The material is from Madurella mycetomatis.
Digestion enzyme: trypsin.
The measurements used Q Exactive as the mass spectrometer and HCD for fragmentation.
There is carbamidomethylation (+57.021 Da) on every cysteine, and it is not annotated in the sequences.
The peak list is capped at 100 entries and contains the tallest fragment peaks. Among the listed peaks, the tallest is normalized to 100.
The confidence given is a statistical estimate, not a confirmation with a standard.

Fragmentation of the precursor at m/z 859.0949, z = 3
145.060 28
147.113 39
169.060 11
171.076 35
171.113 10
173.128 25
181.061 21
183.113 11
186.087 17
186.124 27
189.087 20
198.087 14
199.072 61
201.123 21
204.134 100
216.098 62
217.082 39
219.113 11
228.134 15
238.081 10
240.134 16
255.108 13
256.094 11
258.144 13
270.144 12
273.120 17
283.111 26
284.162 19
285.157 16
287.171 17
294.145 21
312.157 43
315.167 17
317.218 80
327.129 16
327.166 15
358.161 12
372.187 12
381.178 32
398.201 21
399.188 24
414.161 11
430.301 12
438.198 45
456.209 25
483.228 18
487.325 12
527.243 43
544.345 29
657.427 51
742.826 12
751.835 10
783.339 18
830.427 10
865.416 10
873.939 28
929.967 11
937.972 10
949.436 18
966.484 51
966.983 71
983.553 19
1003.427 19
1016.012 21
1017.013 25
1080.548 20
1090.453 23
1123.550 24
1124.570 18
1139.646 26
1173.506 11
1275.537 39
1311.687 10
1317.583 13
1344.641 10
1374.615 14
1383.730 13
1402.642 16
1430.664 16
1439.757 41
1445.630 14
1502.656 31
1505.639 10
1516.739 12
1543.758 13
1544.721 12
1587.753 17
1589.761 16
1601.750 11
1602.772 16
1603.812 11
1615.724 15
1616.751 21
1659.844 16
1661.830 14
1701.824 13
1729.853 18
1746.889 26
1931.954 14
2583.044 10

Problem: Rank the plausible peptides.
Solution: ESISGAVGQSGYGGADRPNDLGGLLGK 99%

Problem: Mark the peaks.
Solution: 145.060 -> internal-SG, 147.113 -> y1, 171.113 -> internal-AV, 173.128 -> internal-SI-CO, 183.113 -> internal-SI-H2O, 186.087 -> internal-GQ, 186.124 -> y2-H2O, 189.087 -> a2, 198.087 -> internal-QS-H2O, 199.072 -> b2-H2O, 201.123 -> internal-SI, 204.134 -> y2, 216.098 -> internal-QS, 217.082 -> b2, 228.134 -> internal-GAV, 240.134 -> internal-ISG-H2O, 255.108 -> internal-GQS-H2O, 258.144 -> internal-ISG, 273.120 -> internal-GQS, 285.157 -> internal-VGQ, 312.157 -> b3-H2O, 315.167 -> internal-SGAV, 317.218 -> y3, 327.129 -> internal-PND, 372.187 -> internal-VGQS, 399.188 -> b4-H2O, 430.301 -> y4, 456.209 -> b5-H2O, 483.228 -> internal-DRPN, 487.325 -> y5, 527.243 -> b6-H2O, 544.345 -> y6, 657.427 -> y7, 830.427 -> y17^2+, 873.939 -> y18^2+, 937.972 -> y19^2+, 966.484 -> y20^2+, 966.983 -> y20^2+ iso1, 983.553 -> y10, 1016.012 -> y21^2+, 1123.550 -> y24^2+, 1139.646 -> y11, 1439.757 -> y15, 1659.844 -> y17, 1729.853 -> y18-NH3, 1746.889 -> y18, 1931.954 -> y20

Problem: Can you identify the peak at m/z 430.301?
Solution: m/z 430.301 is due to y4, that is, the last 4 residues (LLGK), charge 1+.